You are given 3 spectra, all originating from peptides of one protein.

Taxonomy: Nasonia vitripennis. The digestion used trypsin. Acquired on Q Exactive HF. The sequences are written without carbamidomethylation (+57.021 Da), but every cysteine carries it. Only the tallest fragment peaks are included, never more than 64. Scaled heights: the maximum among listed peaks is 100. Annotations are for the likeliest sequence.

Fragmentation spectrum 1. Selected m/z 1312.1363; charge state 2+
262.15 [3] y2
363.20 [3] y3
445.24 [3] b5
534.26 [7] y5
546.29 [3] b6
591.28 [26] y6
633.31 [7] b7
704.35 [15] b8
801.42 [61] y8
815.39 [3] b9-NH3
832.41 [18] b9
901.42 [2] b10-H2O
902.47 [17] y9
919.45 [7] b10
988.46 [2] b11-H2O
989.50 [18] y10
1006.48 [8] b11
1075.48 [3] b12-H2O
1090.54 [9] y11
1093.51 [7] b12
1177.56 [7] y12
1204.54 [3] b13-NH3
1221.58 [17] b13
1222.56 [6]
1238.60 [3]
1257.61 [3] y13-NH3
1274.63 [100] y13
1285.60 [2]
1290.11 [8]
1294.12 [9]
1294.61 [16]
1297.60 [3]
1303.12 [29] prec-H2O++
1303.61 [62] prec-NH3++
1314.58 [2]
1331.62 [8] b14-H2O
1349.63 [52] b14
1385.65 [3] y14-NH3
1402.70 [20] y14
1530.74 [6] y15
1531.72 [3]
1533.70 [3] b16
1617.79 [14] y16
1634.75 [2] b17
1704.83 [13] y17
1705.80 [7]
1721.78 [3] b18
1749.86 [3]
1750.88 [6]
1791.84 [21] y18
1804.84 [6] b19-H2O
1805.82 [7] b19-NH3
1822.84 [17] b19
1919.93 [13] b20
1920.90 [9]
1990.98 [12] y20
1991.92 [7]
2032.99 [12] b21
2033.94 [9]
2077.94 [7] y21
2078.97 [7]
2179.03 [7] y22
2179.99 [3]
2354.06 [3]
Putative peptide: KAASSTSAQSSSQQPSTSTPIGGNTSR 99%

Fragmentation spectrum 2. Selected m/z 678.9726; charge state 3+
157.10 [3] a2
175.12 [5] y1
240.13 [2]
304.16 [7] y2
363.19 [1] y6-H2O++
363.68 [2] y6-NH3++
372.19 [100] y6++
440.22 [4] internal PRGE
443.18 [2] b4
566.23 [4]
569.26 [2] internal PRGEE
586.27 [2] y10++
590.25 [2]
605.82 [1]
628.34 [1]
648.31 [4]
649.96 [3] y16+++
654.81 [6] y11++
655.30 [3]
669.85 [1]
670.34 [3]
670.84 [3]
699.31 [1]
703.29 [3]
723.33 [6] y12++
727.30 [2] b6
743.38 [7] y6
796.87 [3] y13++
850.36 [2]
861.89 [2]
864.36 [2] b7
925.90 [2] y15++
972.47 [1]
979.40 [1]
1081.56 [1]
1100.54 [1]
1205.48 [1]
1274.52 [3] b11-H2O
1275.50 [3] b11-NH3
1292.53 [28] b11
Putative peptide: SPEEFHHQQGDPRGEER 99%

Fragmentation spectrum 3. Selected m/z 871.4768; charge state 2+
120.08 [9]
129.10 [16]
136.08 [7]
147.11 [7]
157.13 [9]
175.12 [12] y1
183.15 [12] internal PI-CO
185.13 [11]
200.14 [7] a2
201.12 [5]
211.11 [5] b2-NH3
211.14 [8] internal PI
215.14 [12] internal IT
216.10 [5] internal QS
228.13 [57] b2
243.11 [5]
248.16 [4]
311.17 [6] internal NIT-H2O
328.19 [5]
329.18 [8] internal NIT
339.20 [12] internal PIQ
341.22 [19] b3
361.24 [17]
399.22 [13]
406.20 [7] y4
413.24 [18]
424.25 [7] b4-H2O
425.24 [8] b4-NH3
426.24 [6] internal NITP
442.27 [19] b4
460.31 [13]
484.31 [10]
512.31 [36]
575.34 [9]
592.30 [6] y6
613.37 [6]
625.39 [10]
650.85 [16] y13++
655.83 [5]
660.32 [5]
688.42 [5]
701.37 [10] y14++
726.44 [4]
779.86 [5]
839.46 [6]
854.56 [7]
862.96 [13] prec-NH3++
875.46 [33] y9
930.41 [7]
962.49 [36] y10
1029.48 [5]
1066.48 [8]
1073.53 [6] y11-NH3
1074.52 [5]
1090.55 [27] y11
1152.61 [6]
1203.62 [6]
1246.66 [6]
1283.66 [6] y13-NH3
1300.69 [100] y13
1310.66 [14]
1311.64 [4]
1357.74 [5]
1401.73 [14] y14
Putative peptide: LNITPIQSPSVSVSGSR 99%

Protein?
Lamin Dm0 (100122279, A0A7M7GAW3).

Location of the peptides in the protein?
KAASSTSAQSSSQQPSTSTPIGGNTSR (8-34), LNITPIQSPSVSVSGSR (407-423), SPEEFHHQQGDPRGEER (583-599).

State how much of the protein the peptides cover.
61 out of 603 residues (10%).